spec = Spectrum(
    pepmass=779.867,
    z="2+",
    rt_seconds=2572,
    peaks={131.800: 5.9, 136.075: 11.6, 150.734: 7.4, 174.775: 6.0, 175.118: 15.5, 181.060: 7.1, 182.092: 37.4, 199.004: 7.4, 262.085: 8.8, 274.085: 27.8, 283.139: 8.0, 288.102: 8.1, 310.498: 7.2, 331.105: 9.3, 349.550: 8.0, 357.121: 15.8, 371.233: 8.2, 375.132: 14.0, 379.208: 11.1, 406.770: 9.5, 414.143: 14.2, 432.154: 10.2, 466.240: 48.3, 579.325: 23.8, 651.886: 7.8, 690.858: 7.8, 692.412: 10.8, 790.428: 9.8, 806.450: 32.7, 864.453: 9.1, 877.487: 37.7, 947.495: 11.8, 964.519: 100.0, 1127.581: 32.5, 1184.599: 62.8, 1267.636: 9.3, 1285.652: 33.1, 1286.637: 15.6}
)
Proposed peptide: (+27.99)-NMTGYSANLISGFR
Match confidence: good, 90%
Close rivals: n/a
Molecular formula: C67H103N19O22S; Bond coverage: 11 of 13; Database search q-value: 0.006; Precursor neutral mass: 1557.719 Da; Order not shown by the fragments: N1-M2, G12-F13
Annotation: y(1) = 175.118, y(3) = 379.208, y(4) = 466.240, y(5) = 579.325, y(6) = 692.412, y(7) = 806.450, y(8) = 877.487, y(9) = 964.519, y(10) = 1127.581, y(11) = 1184.599, y(12) = 1285.652, b(2) = 274.085, b(3) = 375.132, b(4) = 432.154, y(9)-NH3 = 947.495, y(12)-H2O = 1267.636, b(3)-H2O = 357.121, b(4)-H2O = 414.143, Y immonium = 136.075

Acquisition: The sample originates from Flavobacterium johnsoniae UW101. Enzyme: trypsin. Instrument = Orbitrap Fusion Lumos.